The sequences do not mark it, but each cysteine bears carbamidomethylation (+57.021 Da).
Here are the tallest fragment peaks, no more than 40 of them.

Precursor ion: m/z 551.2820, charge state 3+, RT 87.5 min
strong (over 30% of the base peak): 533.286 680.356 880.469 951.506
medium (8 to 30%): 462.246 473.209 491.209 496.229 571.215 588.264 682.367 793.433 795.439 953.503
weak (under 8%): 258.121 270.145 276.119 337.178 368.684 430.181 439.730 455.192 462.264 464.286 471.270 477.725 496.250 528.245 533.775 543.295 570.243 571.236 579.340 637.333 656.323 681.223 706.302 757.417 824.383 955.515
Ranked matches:
- STSTNPIASIFAWTR (0.90)
Modifications: none; Molecular formula: C74H114N20O23; Calculated monoisotopic mass: 1650.8366 Da; Matched intensity: 59%; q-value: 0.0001; Precursor neutral mass: 1650.824 Da; Order taken from the database: S1-S3, T4-N5, W13-R15
Peak annotations:
* 276.119 = b3+
* 462.246 = y3+
* 491.209 = b5+
* 533.286 = y4+
* 571.236 = b6-NH3+
* 588.264 = b6+
* 680.356 = y5+
* 793.433 = y6+
* 880.469 = y7+
* 951.506 = y8+

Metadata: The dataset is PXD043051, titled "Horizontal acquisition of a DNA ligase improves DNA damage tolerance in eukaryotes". In terms of species, the sample is from Adineta vaga. Conditions of this sample: material: whole animal soluble protein extract. Digestion enzyme: trypsin. The instrument was timsTOF Pro.